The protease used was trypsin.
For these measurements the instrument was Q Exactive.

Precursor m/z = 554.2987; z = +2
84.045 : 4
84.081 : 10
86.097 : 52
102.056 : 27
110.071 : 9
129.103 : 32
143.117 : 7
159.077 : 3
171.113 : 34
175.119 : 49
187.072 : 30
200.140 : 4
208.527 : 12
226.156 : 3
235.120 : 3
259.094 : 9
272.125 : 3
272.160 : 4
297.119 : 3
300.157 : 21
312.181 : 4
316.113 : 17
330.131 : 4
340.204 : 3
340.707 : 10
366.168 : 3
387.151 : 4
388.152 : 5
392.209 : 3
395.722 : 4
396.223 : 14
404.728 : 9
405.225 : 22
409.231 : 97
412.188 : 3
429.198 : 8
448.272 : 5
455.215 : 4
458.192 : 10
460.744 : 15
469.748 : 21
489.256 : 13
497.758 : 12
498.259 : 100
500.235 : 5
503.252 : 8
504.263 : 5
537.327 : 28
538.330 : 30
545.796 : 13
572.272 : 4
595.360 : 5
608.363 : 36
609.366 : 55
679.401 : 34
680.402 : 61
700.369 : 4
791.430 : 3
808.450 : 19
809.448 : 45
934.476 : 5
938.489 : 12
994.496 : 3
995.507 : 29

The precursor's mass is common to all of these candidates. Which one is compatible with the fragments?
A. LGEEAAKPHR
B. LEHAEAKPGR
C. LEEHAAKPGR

A; LGEEAAKPHR. Matched b and y ion counts: 14 for A, 3 for B and 3 for C.

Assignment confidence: near certain
Peak labels: 84.045: imm. E-18 | 84.081: imm. K-17 | 86.097: imm. L/I | 102.056: imm. E | 110.071: imm. H | 143.117: a2 | 159.077: GE-28 internal | 171.113: b2 | 175.119: y1 | 187.072: GE internal | 200.140: AK internal | 226.156: KP internal | 235.120: PH internal | 259.094: EE internal | 272.125: EAA internal | 272.160: a3 | 300.157: b3 | 312.181: y2 | 316.113: GEE internal | 330.131: EEA internal | 340.204: y6^2 | 387.151: GEEA internal | 392.209: y3-17 | 395.722: y7-18^2 | 404.728: y7^2 | 409.231: y3 | 429.198: b4 | 497.758: y9^2 | 500.235: b5 | 537.327: y4 | 608.363: y5 | 679.401: y6 | 808.450: y7